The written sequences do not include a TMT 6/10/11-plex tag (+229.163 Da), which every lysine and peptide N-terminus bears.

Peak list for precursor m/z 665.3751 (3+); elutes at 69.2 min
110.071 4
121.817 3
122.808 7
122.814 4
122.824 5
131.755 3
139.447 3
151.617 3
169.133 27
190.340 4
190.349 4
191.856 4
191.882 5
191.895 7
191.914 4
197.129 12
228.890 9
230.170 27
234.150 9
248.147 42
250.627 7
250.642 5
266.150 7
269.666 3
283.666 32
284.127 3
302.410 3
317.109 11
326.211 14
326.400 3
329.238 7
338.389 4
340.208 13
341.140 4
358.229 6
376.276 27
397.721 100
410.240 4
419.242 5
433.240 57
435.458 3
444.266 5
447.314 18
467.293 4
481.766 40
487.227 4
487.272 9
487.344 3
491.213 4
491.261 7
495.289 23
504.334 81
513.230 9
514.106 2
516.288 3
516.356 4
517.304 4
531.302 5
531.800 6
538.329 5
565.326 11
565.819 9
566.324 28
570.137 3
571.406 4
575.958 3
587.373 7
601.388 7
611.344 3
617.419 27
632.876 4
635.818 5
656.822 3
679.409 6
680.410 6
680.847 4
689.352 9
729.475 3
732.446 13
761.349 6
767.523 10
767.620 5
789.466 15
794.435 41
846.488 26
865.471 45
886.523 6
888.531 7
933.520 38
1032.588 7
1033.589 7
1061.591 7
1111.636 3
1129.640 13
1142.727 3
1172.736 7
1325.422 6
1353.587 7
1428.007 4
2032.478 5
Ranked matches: {"GAHAIDAPVSGGDIGAK": "99%"}
Modifications: only the fixed ones | Chemical formula: C81[13C]8H146N22[15N]2O27 | Calculated monoisotopic mass: 1993.0998 Da | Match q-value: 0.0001 | Neutral mass: 1993.103 Da | Residues the ladder does not order: G1-A2
Peak identities: imm(H) = 110.071; internal-PV-CO = 169.133; internal-PV = 197.129; whole tag = 230.170; b3++ = 248.147; b4++ = 283.666; internal-SGGD = 317.109; b5++ = 340.208; b2 = 358.229; y1 = 376.276; b6++ = 397.721; b7++ = 433.240; y2 = 447.314; a3 = 467.293; b8++ = 481.766; b3 = 495.289; y3 = 504.334; internal-PVSGGD = 513.230; b9++ = 531.302; b9++ isotope = 531.800; a4 = 538.329; y10++ = 565.326; b4 = 566.324; y4 = 617.419; b5 = 679.409; b13++ = 689.352; y5 = 732.446; y6 = 789.466; b6 = 794.435; y7 = 846.488; b7 = 865.471; y8 = 933.520; y9 = 1032.588; y9 isotope = 1033.589; b9 = 1061.591; y10-H2O = 1111.636; y10 = 1129.640

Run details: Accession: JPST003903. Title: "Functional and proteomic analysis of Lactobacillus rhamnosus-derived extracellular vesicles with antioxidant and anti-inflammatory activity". Taxonomy: Lacticaseibacillus rhamnosus. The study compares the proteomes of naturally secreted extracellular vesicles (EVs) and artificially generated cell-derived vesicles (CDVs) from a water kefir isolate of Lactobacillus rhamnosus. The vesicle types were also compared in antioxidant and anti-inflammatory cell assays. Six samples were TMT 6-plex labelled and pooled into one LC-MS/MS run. Sample details: strain: BS-Pro-8 (KCTC 15876BP); material: bacterial vesicles (extracellular vesicles and cell-derived vesicles, pooled); method: TMT 6-plex, nano-LC C18, Orbitrap Exploris 480; tmt channels: extracellular vesicles and cell-derived vesicles. For digestion, trypsin was used. Fragment ions were generated by HCD.